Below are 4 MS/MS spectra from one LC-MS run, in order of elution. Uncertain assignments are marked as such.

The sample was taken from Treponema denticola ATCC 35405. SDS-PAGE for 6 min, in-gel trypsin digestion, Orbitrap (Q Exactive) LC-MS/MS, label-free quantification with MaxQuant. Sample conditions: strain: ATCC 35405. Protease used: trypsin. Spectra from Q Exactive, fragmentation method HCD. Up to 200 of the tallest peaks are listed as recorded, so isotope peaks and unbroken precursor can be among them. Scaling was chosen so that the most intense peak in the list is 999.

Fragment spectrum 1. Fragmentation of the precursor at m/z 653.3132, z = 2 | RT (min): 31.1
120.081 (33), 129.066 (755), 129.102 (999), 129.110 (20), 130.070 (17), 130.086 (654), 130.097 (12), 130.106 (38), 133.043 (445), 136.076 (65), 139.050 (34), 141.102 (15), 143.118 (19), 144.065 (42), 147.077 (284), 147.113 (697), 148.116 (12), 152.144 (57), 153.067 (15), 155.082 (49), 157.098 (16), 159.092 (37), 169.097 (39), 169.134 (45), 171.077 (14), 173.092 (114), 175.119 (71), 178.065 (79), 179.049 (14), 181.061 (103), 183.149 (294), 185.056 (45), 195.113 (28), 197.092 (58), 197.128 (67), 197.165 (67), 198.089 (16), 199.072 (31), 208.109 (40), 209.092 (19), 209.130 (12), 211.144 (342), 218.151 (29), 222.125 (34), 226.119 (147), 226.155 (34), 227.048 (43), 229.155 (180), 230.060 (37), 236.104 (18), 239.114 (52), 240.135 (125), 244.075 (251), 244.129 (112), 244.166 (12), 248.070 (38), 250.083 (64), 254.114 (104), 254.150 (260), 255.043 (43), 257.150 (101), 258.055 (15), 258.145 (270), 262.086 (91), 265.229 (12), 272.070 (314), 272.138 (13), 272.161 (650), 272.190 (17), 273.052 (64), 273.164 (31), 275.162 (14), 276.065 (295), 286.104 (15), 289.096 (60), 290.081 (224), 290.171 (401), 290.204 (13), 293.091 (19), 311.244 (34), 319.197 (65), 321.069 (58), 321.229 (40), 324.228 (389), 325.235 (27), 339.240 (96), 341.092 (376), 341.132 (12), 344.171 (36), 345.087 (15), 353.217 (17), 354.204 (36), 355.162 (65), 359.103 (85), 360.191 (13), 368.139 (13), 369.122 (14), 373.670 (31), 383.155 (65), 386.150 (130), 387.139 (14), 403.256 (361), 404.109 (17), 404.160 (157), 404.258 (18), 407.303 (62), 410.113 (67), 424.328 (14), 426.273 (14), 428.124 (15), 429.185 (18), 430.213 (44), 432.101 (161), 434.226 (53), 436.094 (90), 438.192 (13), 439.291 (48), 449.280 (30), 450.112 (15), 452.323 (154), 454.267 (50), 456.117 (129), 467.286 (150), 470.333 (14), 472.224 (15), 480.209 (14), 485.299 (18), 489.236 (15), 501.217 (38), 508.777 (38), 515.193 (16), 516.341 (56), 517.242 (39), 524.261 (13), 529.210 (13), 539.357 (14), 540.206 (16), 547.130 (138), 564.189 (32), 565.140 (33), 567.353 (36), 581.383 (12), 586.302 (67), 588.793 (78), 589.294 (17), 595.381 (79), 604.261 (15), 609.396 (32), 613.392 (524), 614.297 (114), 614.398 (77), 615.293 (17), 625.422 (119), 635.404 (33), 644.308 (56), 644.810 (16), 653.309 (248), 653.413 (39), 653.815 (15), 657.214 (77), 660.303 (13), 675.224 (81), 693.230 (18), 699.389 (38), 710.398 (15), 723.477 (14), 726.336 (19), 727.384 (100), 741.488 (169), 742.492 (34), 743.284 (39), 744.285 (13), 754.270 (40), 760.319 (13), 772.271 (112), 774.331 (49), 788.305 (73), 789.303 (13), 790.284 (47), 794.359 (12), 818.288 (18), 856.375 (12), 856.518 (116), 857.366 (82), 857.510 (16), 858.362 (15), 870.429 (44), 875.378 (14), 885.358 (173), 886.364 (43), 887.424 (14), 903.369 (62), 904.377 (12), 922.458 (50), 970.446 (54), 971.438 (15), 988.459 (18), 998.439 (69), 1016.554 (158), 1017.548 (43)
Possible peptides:
  EC[Carbamidomethyl]C[Carbamidomethyl]DKPLLE[Methyl]K | 45%
  EC[Carbamidomethyl]C[Carbamidomethyl]DKPILE[Methyl]K | 45%
I/L variants: identical fragment masses.
Measured neutral mass: 1304.612 Da
What each peak is, taking the likeliest candidate: 129.102 [y_1-H2O], 147.113 [y_1], 130.086 [y_1-NH3], 272.161 [y_2-H2O], 613.392 [y_5], 133.043 [imm C(cam)], 290.171 [y_2], 324.228 [internal PLL], 403.256 [y_3], 272.070 [b_2-H2O], 653.309 [prec++], 290.081 [b_2], 885.358 [b_7-H2O], 741.488 [y_6], 432.101 [b_3-H2O], 1016.554 [y_8], 404.160 [internal C[Carbamidomethyl]DK], 452.323 [internal KPLL], 467.286 [internal PLLE[Methyl]], 547.130 [b_4-H2O], 856.518 [y_7], 772.271 [b_6-H2O], 339.240 [internal KPL], 262.086 [a_2], 436.094 [internal C[Carbamidomethyl]C[Carbamidomethyl]D], 675.224 [b_5-H2O], 595.381 [y_5-H2O], 588.793 [y_9++], 614.398 [y_5 isotope], 998.439 [b_8-H2O], 903.369 [b_7], 516.341 [y_4], 644.308 [prec-H2O++], 454.267 [internal DKPL], 790.284 [b_6], 886.364 [b_7-H2O isotope], 501.217 [internal C[Carbamidomethyl]DKP], 508.777 [y_8++], 742.492 [y_6 isotope], 565.140 [b_4], 564.189 [internal C[Carbamidomethyl]C[Carbamidomethyl]DK], 273.164 [y_2-H2O isotope], 325.235 [internal PLL isotope], 693.230 [b_5], 404.258 [y_3 isotope], 589.294 [y_9++ isotope], 644.810 [prec-H2O++ isotope], 653.815 [prec++ isotope], 450.112 [b_3], 875.378 [a_7], 723.477 [y_6-H2O], 904.377 [b_7 isotope], 148.116 [y_1 isotope]

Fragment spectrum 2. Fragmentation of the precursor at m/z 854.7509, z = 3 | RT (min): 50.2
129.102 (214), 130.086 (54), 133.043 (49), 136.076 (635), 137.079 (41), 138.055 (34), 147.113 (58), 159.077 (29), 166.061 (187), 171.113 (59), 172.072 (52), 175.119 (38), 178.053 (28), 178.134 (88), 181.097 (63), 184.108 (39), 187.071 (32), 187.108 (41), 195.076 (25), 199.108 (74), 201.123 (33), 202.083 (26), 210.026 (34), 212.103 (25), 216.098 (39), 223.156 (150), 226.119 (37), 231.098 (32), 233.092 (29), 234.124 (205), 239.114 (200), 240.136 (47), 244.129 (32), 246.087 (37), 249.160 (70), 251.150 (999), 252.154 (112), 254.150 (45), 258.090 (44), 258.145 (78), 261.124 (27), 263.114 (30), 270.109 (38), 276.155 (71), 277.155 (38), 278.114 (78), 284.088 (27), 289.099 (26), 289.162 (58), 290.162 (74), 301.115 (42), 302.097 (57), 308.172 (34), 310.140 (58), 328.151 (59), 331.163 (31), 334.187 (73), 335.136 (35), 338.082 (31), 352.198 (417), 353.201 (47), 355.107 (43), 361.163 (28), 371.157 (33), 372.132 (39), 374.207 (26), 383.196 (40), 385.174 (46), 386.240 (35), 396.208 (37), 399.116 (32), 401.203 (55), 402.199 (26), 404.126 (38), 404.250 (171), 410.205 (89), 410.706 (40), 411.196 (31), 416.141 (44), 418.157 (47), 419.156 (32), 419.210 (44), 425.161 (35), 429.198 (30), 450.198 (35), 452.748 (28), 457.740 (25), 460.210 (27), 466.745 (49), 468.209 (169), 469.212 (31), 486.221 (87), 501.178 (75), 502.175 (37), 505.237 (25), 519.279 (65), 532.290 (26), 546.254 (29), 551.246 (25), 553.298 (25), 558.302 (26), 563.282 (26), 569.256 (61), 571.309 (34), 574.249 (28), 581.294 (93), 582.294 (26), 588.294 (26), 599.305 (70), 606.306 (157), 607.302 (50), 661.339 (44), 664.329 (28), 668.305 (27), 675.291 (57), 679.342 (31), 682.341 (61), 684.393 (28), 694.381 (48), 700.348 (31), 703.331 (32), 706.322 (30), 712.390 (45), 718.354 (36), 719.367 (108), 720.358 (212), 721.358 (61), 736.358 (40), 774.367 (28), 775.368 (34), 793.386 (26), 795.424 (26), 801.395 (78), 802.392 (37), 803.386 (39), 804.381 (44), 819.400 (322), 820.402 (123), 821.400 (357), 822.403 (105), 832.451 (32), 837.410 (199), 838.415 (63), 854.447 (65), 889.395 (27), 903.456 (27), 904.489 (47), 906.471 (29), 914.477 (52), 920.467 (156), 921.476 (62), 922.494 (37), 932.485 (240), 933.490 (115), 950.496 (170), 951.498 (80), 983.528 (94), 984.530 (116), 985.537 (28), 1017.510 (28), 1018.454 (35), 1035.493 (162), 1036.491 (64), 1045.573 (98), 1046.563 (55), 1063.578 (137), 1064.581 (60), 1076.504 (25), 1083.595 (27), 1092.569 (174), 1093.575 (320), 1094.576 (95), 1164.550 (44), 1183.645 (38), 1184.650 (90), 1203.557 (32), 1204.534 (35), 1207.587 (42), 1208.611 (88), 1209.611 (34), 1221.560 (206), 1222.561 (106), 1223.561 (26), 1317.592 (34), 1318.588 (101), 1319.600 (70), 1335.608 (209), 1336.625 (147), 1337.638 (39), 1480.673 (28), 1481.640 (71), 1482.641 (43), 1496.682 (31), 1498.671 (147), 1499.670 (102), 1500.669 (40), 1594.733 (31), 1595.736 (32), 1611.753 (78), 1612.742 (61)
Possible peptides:
  LHTPTEGTILYNGEDVTNSDKEK picked at isotope +1 | 99%
Explained intensity: 65%; Taxon: Treponema denticola; Measured neutral mass: 2561.231 Da (M+1 peak); Stretches of unproven order: L1-H2, P4-E6
What each peak is: 251.150 [b_2], 136.076 [imm Y], 352.198 [b_3], 821.400 [y_7], 819.400 [b_8-H2O], 932.485 [b_9-H2O], 129.102 [y_1-H2O], 720.358 [y_6], 1335.608 [y_12], 1221.560 [y_11], 239.114 [internal HT], 837.410 [b_8], 404.250 [y_3], 950.496 [b_9], 1035.493 [y_9], 606.306 [y_5], 920.467 [y_8], 223.156 [a_2], 1498.671 [y_13], 1063.578 [b_10], 820.402 [b_8-H2O isotope], 933.490 [b_9-H2O isotope], 252.154 [b_2 isotope], 1222.561 [y_11 isotope], 822.403 [y_7 isotope], 1499.670 [y_13 isotope], 1318.588 [y_12-NH3], 1045.573 [b_10-H2O], 410.205 [b_8-H2O++], 486.221 [internal PTEGT], 951.498 [b_9 isotope], 1611.753 [y_14], 278.114 [internal YN], 258.145 [y_2-H2O], 199.108 [internal TP], 334.187 [b_3-H2O], 1481.640 [y_13-NH3], 276.155 [y_2], 599.305 [internal PTEGTI], 249.160 [internal LY-CO], 1319.600 [y_12-NH3 isotope], 519.279 [y_4], 1036.491 [y_9 isotope], 838.415 [b_8 isotope], 181.097 [internal TP-H2O], 921.476 [y_8 isotope], 721.358 [y_6 isotope], 1064.581 [b_10 isotope], 328.151 [internal PTE], 171.113 [internal TP-CO], 310.140 [internal PTE-H2O], 147.113 [y_1], 302.097 [internal GED], 401.203 [internal EGTI], 130.086 [y_1-NH3], 172.072 [internal NG], 466.745 [b_9-H2O++], 353.201 [b_3 isotope], 418.157 [internal TNSD], 385.174 [internal PTEG], 804.381 [y_7-NH3], 1164.550 [y_10], 419.210 [b_8++], 416.141 [internal NGED], 1482.641 [y_13-NH3 isotope], 301.115 [internal NGE], 137.079 [imm Y isotope], 1500.669 [y_13 2nd isotope], 736.358 [b_7], 410.706 [b_8-H2O++ isotope], 216.098 [internal TN], 803.386 [y_7-H2O], 277.155 [internal LY], 922.494 [a_9], 718.354 [b_7-H2O], 1204.534 [y_11-NH3], 335.136 [internal YNG], 386.240 [y_3-H2O], 1317.592 [y_12-H2O], 201.123 [internal VT], 244.129 [internal DK], 1595.736 [y_14-NH3 isotope], 231.098 [internal TE], 703.331 [y_6-NH3], 187.071 [internal EG], 1203.557 [y_11-H2O], 1594.733 [y_14-NH3], 331.163 [internal SDK], 679.342 [b_6], 429.198 [internal TPTE], 159.077 [internal GT], 668.305 [y_12++], 284.088 [internal GED-H2O], 532.290 [b_10++], 1223.561 [y_11 2nd isotope], 202.083 [internal NS], 402.199 [y_7-H2O++], 588.294 [y_5-H2O]

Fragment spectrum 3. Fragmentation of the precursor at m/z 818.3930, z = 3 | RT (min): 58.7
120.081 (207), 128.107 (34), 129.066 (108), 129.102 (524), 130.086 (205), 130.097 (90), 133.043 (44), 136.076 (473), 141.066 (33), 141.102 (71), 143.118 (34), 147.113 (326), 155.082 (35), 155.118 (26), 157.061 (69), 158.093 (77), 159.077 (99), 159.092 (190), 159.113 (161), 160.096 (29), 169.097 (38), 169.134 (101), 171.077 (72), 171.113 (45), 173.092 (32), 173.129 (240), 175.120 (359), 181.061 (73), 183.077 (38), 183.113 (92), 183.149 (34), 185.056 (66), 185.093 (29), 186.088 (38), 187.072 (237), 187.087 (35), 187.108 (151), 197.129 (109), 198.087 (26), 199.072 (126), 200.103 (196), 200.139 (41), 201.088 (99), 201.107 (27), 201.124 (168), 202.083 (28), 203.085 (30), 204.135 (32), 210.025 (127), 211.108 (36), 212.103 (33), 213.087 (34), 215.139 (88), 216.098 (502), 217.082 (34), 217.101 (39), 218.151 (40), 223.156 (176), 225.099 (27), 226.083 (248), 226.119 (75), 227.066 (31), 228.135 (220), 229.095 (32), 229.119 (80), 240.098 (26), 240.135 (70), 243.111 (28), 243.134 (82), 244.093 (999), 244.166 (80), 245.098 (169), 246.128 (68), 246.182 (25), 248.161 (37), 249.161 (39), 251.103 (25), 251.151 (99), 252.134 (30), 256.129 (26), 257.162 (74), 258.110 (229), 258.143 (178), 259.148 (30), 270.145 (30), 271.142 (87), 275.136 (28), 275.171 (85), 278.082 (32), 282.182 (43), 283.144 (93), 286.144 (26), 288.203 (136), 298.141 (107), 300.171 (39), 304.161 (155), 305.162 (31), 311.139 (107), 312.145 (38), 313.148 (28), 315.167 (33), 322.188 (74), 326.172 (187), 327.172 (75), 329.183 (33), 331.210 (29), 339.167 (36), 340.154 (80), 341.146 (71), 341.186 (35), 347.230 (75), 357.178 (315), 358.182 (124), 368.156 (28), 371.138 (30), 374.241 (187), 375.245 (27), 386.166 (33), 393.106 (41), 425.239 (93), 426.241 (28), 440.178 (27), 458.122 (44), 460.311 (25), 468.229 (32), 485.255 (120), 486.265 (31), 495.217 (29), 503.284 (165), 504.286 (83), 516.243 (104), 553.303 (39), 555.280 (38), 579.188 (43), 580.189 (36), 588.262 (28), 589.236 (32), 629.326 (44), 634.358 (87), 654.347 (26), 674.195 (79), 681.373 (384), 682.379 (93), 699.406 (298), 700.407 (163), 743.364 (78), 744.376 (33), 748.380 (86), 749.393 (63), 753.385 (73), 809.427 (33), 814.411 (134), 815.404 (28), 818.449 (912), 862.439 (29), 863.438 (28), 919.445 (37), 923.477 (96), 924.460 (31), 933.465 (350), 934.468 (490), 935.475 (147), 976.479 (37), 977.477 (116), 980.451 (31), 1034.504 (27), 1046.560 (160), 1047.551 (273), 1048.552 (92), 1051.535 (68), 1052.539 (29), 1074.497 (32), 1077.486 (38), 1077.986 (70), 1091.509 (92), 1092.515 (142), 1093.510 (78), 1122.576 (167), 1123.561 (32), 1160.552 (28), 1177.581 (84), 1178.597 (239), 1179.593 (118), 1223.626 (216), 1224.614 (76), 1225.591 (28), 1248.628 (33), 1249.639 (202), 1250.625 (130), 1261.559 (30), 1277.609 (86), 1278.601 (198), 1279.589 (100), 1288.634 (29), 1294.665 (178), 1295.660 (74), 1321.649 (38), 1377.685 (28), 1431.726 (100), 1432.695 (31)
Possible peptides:
  VSINSDGSFNHATAQNQPVYFR picked at isotope +1 | 85%
  VSIN[Deamidated]SDGSFNHATAQNQPVYFR | 10%
The 1 Da shift has two readings: isotope or deamidation.
Explained intensity: 16%; Taxon: Treponema denticola; Measured neutral mass: 2452.157 Da (M+1 peak); Stretches of unproven order: V1-S2, I3-N10, P18-V19
What each peak is, taking the likeliest candidate: 136.076 [imm Y], 681.373 [y_5], 175.120 [y_1], 1223.626 [y_10], 120.081 [imm F], 1294.665 [y_11], 1122.576 [y_9], 159.113 [a_2], 187.108 [b_2], 485.255 [y_3], 1431.726 [y_12], 923.477 [y_7], 682.379 [y_5 isotope], 243.134 [y_3++], 158.093 [y_1-NH3], 1295.660 [y_11 isotope], 322.188 [y_2], 1051.535 [y_8], 282.182 [b_3-H2O], 169.097 [b_2-H2O], 341.186 [y_5++], 809.427 [y_6], 468.229 [y_3-NH3], 1052.539 [y_8 isotope], 1034.504 [y_8-NH3]

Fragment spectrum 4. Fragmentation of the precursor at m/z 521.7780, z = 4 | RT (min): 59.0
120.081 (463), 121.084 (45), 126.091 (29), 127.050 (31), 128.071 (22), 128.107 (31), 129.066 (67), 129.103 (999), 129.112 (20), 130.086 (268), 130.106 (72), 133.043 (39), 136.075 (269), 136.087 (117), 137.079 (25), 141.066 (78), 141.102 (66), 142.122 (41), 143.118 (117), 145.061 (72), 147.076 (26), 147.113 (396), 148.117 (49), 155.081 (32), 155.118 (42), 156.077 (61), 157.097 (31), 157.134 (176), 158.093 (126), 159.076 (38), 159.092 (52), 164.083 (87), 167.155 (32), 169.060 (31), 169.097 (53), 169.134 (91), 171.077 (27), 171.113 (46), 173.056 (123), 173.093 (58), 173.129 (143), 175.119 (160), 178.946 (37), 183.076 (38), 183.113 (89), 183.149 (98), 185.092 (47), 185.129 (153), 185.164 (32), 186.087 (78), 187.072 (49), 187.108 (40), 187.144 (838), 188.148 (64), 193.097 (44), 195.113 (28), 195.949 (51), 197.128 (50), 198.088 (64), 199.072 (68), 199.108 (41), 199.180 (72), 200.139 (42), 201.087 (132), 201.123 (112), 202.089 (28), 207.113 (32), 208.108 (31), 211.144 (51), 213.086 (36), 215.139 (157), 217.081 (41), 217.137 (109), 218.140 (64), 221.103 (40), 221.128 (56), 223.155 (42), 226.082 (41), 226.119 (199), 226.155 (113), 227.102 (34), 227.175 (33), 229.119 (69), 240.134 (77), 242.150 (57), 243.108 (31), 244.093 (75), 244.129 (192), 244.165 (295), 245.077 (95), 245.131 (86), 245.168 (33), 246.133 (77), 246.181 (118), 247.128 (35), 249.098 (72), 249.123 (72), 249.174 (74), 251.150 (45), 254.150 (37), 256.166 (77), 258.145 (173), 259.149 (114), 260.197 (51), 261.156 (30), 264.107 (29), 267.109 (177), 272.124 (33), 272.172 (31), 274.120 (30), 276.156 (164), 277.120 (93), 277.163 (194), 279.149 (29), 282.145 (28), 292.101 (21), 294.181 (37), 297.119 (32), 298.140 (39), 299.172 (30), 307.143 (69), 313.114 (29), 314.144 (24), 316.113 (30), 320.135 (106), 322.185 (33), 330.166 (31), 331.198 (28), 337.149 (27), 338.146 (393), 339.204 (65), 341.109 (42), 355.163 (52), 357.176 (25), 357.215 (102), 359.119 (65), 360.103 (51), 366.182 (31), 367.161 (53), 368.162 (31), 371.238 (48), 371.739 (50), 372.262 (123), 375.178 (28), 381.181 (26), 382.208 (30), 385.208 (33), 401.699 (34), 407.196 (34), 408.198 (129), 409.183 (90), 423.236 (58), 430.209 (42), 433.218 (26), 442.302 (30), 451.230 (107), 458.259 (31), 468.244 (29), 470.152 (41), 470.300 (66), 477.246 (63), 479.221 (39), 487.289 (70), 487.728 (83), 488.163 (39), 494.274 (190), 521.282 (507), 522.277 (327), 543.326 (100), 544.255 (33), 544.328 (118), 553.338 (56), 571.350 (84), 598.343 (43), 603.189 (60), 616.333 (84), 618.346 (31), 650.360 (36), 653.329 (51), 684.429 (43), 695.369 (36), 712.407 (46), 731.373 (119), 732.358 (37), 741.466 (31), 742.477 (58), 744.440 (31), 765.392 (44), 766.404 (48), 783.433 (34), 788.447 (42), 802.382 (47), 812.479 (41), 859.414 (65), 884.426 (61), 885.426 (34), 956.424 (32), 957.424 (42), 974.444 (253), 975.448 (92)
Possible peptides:
  TLDKLIQNAIN[Deamidated]GADEDKPK | 90%
Explained intensity: 31%; Taxon: Treponema denticola; Measured neutral mass: 2083.083 Da; Stretches of unproven order: T1-L2, N8-I10
What each peak is: 129.103 [y_1-H2O], 187.144 [a_2], 147.113 [y_1], 244.165 [y_2], 130.086 [y_1-NH3], 974.444 [y_9], 215.139 [b_2], 372.262 [y_3], 226.155 [y_2-H2O], 357.215 [internal LDK], 975.448 [y_9 isotope], 616.333 [y_5], 571.350 [b_5], 487.728 [y_9++], 244.093 [internal N[Deamidated]GA], 130.106 [y_1-H2O isotope], 487.289 [y_4], 470.300 [internal LDKL], 859.414 [y_8], 359.119 [internal N[Deamidated]GAD], 188.148 [a_2 isotope], 553.338 [b_5-H2O], 360.103 [internal DED], 197.128 [b_2-H2O], 148.117 [y_1 isotope], 684.429 [b_6], 430.209 [y_8++], 957.424 [y_9-NH3], 812.479 [b_7], 479.221 [y_9-NH3++], 695.369 [prec+++], 401.699 [y_7++], 245.168 [y_2 isotope], 956.424 [y_9-H2O], 330.166 [b_3], 458.259 [b_4], 366.182 [y_6++], 299.172 [internal NAI], 316.113 [internal ADE], 468.244 [y_17++++], 357.176 [y_6-H2O++], 314.144 [internal QNA]